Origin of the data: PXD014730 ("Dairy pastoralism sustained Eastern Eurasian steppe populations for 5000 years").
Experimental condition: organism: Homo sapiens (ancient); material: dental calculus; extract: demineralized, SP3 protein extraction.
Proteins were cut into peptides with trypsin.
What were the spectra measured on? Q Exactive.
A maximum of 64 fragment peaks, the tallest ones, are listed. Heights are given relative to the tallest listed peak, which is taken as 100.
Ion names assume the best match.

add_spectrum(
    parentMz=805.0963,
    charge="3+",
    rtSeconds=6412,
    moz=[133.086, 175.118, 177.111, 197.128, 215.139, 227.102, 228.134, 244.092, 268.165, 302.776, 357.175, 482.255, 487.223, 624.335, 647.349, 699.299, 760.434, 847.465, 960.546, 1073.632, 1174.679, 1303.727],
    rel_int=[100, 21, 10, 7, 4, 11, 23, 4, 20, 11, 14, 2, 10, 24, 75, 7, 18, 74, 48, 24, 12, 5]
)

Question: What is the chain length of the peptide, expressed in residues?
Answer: 21 amino acid residues.

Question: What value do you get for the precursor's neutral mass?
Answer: Evaluating 3 × (m/z − 1.00728) gives 2412.267 Da.

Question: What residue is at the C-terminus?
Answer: R, arginine.

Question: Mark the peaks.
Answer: {"y1": 175.118, "y5": 647.349, "y6": 760.434, "y7": 847.465, "y8": 960.546, "y9": 1073.632, "y10": 1174.679, "y11": 1303.727, "b2": 228.134, "b3": 357.175, "b6": 624.335, "internal-PV": 197.128, "internal-TL": 215.139, "internal-EP": 227.102, "internal-NE": 244.092, "internal-PVA": 268.165, "internal-PEIM[Oxidation]": 487.223}

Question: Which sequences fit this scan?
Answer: INEPVAPEIM[Oxidation]ETLLSIPEFVR
Reliability: 99%